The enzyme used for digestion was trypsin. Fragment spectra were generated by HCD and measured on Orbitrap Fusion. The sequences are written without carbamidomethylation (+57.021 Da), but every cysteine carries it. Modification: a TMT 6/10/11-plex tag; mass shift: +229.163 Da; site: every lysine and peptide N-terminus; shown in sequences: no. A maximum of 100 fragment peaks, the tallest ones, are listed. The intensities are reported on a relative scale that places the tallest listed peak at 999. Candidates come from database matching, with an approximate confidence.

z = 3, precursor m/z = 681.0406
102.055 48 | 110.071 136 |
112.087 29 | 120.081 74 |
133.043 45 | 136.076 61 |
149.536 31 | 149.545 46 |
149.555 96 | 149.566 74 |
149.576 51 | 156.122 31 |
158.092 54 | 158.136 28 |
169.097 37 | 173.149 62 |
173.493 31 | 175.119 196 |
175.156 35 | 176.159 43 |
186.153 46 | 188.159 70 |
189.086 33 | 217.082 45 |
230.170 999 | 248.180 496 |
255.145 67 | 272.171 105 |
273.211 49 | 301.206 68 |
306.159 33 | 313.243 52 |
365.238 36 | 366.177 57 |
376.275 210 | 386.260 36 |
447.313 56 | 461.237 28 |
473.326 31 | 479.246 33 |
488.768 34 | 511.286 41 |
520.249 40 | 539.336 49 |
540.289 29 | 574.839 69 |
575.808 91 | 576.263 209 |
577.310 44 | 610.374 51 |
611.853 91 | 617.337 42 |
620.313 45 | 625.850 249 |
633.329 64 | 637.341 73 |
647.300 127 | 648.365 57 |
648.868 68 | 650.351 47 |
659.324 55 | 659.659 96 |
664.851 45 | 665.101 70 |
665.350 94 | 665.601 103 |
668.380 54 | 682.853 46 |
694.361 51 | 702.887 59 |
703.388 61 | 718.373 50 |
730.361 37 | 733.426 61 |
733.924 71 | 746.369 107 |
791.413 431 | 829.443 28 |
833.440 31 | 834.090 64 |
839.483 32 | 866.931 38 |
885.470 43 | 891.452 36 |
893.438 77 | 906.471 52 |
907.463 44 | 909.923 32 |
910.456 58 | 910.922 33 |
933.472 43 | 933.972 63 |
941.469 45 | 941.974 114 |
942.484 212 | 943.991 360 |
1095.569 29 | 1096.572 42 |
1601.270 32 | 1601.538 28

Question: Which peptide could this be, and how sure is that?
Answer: ACDAVFKPGPPGNPR
Confidence in the match: very high, 99%

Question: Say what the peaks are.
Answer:
* 112.087 = immonium R-NH3
* 120.081 = immonium F
* 133.043 = immonium C(cam)
* 158.092 = y1-NH3
* 175.119 = y1
* 230.170 = whole tag
* 255.145 = y2-NH3
* 272.171 = y2
* 273.211 = a1
* 301.206 = b1
* 366.177 = internal PPGN
* 461.237 = b2
* 520.249 = internal PGPPGN
* 540.289 = y5
* 574.839 = y9^2
* 576.263 = b3
* 617.337 = b7-NH3^2
* 620.313 = y6-NH3
* 625.850 = b7^2
* 637.341 = y6
* 647.300 = b4
* 694.361 = y7
* 702.887 = b9^2
* 703.388 = b9^2 isotope
* 718.373 = a5
* 733.426 = y12^2
* 733.924 = y12^2 isotope
* 746.369 = b5
* 791.413 = y8
* 885.470 = b13^2
* 893.438 = b6

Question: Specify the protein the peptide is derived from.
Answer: Titin (A0A480SN35), residues 16524 to 16538 (not unique: other genes encoding it, 19).

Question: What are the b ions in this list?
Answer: b1, b2, b3, b4, b5, b6, b7, b9 and b13.